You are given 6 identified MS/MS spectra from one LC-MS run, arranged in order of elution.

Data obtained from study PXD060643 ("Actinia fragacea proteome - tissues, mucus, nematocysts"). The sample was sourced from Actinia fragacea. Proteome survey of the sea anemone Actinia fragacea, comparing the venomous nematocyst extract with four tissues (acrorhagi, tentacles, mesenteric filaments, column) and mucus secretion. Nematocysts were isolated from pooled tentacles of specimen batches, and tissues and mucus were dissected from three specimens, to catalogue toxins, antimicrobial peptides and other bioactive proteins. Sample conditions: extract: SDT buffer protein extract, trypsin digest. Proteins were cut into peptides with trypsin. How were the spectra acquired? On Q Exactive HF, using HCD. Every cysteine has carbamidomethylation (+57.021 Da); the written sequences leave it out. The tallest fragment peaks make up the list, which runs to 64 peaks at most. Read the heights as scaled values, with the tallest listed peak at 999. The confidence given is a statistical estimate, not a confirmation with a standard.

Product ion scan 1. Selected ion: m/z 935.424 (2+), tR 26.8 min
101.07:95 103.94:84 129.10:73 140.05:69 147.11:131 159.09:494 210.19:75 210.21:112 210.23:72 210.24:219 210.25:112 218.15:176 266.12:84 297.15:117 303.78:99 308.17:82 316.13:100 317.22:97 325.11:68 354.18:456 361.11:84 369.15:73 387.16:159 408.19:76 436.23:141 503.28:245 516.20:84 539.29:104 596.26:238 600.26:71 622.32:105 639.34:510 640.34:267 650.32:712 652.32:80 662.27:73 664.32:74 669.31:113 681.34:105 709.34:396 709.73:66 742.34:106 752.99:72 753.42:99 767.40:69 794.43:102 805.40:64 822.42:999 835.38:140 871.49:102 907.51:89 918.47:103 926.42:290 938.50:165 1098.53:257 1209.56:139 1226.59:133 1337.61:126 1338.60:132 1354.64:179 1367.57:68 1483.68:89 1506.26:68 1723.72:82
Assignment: EAWEQQCGQLHGEVAK
Certainty: very strong
Alternative assignments: none in contention
Bond coverage: 12 of 15; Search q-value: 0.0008; Observed mass: 1868.833 Da
Matched peaks: 101.07 (immonium Q) | 129.10 (y1-H2O) | 147.11 (y1) | 159.09 (immonium W) | 218.15 (y2) | 308.17 (internal-LHG) | 317.22 (y3) | 369.15 (b3-H2O) | 387.16 (b3) | 436.23 (internal-GQLH) | 503.28 (y5) | 516.20 (b4) | 622.32 (y6-H2O) | 640.34 (y6) | 669.31 (y12-NH3++) | 742.34 (y13++) | 753.42 (y7) | 835.38 (y14++) | 926.42 (parent-H2O++) | 938.50 (y9) | 1098.53 (y10) | 1209.56 (y11-NH3) | 1226.59 (y11) | 1337.61 (y12-NH3) | 1338.60 (y12-NH3 13C) | 1354.64 (y12) | 1367.57 (b11) | 1483.68 (y13) | 1723.72 (b15)

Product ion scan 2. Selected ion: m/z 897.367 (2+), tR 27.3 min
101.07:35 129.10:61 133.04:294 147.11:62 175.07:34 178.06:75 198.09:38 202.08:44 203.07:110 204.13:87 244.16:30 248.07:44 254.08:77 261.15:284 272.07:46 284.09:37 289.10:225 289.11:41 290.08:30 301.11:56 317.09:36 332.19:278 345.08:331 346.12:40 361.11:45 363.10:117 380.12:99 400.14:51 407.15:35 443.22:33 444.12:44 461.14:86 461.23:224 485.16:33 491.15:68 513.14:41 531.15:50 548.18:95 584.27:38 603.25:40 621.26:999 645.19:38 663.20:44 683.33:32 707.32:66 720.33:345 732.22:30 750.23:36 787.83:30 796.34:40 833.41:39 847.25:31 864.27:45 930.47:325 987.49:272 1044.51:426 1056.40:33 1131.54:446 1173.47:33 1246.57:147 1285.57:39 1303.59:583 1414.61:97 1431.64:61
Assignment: DSCQGDSGGPLVCEAGGK
Certainty: strong
Alternative assignments: none in contention
Bond coverage: 16 of 17; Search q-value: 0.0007; Observed mass: 1792.719 Da
Matched peaks: 101.07 (immonium Q) | 129.10 (y1-H2O) | 133.04 (immonium C(cam)) | 147.11 (y1) | 175.07 (a2) | 202.08 (internal-SGG) | 203.07 (b2) | 204.13 (y2) | 248.07 (internal-SC) | 261.15 (y3) | 272.07 (internal-CE-H2O) | 289.10 (internal-CQ) | 290.08 (internal-CE) | 301.11 (internal-QGD) | 332.19 (y4) | 345.08 (b3-H2O) | 346.12 (internal-CQG) | 361.11 (internal-CEA) | 363.10 (b3) | 443.22 (y5-H2O) | 461.14 (internal-CQGD) | 461.23 (y5) | 491.15 (b4) | 531.15 (b5-NH3) | 548.18 (b5) | 603.25 (y6-H2O) | 621.26 (y6) | 645.19 (b6-H2O) | 663.20 (b6) | 707.32 (y15-H2O++) | 720.33 (y7) | 732.22 (b7-H2O) | 750.23 (b7) | 787.83 (y16-NH3++) | 796.34 (y16++) | 833.41 (y8) | 847.25 (b9-NH3) | 864.27 (b9) | 930.47 (y9) | 987.49 (y10) | 1044.51 (y11) | 1056.40 (b11-H2O) | 1131.54 (y12) | 1173.47 (b12) | 1246.57 (y13) | 1285.57 (y14-H2O) | 1303.59 (y14) | 1414.61 (y15-NH3) | 1431.64 (y15)

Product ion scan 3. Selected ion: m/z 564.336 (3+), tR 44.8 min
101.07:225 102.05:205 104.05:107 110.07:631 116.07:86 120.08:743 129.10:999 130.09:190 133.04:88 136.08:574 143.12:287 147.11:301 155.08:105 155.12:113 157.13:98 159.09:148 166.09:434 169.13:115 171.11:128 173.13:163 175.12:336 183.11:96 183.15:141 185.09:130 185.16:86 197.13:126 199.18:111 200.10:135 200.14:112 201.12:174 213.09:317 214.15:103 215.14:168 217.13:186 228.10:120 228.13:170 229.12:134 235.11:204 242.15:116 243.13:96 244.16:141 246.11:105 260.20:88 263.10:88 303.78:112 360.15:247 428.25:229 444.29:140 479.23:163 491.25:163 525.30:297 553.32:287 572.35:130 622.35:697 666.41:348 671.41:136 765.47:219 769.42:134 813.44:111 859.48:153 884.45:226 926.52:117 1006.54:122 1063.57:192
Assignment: KAGIIDTNLVLHQLR
Certainty: strong
Alternative assignments: none in contention
Bond coverage: 6 of 14; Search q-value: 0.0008; Observed mass: 1689.986 Da
Matched peaks: 101.07 (immonium Q) | 110.07 (immonium H) | 120.08 (b3-H2O++) | 175.12 (y1) | 183.11 (b2-NH3) | 200.14 (b2) | 242.15 (internal-AGI) | 428.25 (internal-TNLV) | 553.32 (y4) | 666.41 (y5) | 765.47 (y6) | 813.44 (b8) | 926.52 (b9)

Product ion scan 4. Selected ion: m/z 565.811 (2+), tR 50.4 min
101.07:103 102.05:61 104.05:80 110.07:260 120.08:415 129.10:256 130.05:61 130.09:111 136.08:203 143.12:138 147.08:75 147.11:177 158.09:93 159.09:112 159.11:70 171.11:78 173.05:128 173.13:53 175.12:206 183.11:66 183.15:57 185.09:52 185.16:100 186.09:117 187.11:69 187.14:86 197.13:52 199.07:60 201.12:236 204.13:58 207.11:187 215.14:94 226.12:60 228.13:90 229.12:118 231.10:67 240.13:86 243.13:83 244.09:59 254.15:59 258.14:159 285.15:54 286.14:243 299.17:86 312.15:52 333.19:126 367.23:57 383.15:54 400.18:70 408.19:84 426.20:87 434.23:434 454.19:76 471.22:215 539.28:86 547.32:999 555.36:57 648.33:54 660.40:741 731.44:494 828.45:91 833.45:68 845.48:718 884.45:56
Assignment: DGLNAILTSAR
Certainty: very strong
Alternative assignments: none in contention
Bond coverage: 8 of 10; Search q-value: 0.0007; Observed mass: 1129.607 Da
Matched peaks: 143.12 (internal-GL-CO) | 158.09 (y1-NH3) | 171.11 (internal-GL) | 173.05 (b2) | 175.12 (y1) | 186.09 (internal-NA) | 187.14 (internal-LT-CO) | 197.13 (internal-LT-H2O) | 215.14 (internal-LT) | 228.13 (internal-LN) | 258.14 (a3) | 285.15 (internal-GLN) | 286.14 (b3) | 299.17 (internal-LNA) | 333.19 (y3) | 383.15 (b4-NH3) | 400.18 (b4) | 434.23 (y4) | 454.19 (b5-NH3) | 471.22 (b5) | 547.32 (y5) | 660.40 (y6) | 731.44 (y7) | 828.45 (y8-NH3) | 845.48 (y8)

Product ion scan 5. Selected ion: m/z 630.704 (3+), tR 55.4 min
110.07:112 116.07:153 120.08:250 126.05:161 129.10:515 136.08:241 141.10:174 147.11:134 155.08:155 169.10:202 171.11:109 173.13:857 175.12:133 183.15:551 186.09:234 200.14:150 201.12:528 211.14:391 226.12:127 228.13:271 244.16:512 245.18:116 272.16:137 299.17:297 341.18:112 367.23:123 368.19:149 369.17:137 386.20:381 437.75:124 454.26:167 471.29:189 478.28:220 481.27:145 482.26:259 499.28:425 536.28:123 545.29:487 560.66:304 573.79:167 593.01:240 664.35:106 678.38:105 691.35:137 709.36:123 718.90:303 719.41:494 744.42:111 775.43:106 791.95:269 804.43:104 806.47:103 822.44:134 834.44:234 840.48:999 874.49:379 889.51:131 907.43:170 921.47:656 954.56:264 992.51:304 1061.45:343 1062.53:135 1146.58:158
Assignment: IPPPEQLLKPLWPHPK
Certainty: very strong
Alternative assignments: none in contention
Bond coverage: 9 of 15; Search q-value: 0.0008; Observed mass: 1889.090 Da
Matched peaks: 110.07 (immonium H) | 129.10 (y1-H2O) | 147.11 (y1) | 183.15 (a2) | 211.14 (b2) | 244.16 (y2) | 437.75 (y7++) | 478.28 (y4) | 560.66 (y14+++) | 593.01 (y15+++) | 664.35 (y5) | 678.38 (internal-PPEQLL) | 775.43 (b7) | 791.95 (y13++) | 840.48 (y14++) | 874.49 (y7)
Likely co-fragmented peptide: IGPASDGLNIFR (2+), giving 171.11 (b2) | 175.12 (y1) | 719.41 (y6) | 834.44 (y7) | 921.47 (y8) | 992.51 (y9) | 1146.58 (y11)

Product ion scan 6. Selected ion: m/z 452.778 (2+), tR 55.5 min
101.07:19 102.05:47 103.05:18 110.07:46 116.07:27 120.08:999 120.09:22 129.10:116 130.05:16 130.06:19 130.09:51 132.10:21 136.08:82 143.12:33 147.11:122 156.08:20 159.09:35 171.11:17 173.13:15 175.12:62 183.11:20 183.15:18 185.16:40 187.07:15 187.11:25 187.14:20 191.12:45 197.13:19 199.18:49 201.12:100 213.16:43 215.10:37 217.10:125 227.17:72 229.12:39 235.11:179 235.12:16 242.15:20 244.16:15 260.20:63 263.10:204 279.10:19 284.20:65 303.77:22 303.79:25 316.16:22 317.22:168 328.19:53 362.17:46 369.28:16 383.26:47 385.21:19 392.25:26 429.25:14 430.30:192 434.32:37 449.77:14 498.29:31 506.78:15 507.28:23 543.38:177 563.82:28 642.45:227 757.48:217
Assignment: FDVIIGLK
Certainty: very strong
Alternative assignments: none in contention
Bond coverage: 7 of 7; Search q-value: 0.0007; Observed mass: 903.541 Da
Matched peaks: 120.08 (immonium F) | 129.10 (y1-H2O) | 130.09 (y1-NH3) | 143.12 (internal-IG-CO) | 147.11 (y1) | 171.11 (internal-IG) | 185.16 (internal-VI-CO) | 187.11 (internal-DV-CO) | 199.18 (internal-II-CO) | 213.16 (internal-VI) | 215.10 (internal-DV) | 227.17 (internal-II) | 235.11 (a2) | 260.20 (y2) | 263.10 (b2) | 284.20 (internal-IIG) | 317.22 (y3) | 328.19 (internal-DVI) | 362.17 (b3) | 383.26 (internal-VIIG) | 430.30 (y4) | 543.38 (y5) | 642.45 (y6) | 757.48 (y7)